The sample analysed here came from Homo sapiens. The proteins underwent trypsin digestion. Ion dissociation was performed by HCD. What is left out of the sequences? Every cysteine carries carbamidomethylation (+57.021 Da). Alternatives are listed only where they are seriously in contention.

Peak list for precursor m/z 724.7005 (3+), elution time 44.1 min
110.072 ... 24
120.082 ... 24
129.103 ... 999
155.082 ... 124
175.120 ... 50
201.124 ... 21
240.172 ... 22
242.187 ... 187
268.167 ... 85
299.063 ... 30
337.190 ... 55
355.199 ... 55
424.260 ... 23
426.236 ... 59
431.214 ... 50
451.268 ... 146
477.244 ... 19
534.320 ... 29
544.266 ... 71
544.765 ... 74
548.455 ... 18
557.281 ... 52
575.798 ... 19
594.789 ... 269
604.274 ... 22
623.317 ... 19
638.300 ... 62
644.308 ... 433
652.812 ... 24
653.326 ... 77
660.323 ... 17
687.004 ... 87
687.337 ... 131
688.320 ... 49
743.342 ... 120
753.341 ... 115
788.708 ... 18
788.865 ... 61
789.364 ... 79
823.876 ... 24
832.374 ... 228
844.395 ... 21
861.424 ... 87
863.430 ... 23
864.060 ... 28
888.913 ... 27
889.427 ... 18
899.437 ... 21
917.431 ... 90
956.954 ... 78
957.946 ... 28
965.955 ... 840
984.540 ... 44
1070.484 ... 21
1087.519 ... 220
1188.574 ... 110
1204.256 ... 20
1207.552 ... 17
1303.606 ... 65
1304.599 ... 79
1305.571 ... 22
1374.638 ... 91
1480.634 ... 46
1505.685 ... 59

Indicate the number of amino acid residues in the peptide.
The peptide has 20 residues.

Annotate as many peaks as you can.
965.955 y18²⁺
644.308 y18³⁺
594.789 y10²⁺
832.374 y15²⁺
1087.519 y9
242.187 b2
451.268 y3
687.337 y19³⁺ M+1
155.082 internal-PG
753.341 y13²⁺
1188.574 y10
1374.638 y12
917.431 y17²⁺
861.424 y7
687.004 y19³⁺
268.167 internal-PGI
1304.599 y11 M+1
789.364 y14²⁺ M+1
956.954 y18-H2O²⁺
653.326 y5
544.765 y9²⁺ M+1
544.266 y9²⁺
1303.606 y11
788.865 y14²⁺
1505.685 y13
426.236 internal-PGISA
355.199 internal-PGIS
557.281 internal-PGISAM
431.214 y7²⁺
175.120 y1
888.913 y16²⁺
110.072 imm. H
844.395 y7-NH3
1070.484 y9-NH3
201.124 internal-IS

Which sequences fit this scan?
IKPGISAMADTPEHASDYLR (very high)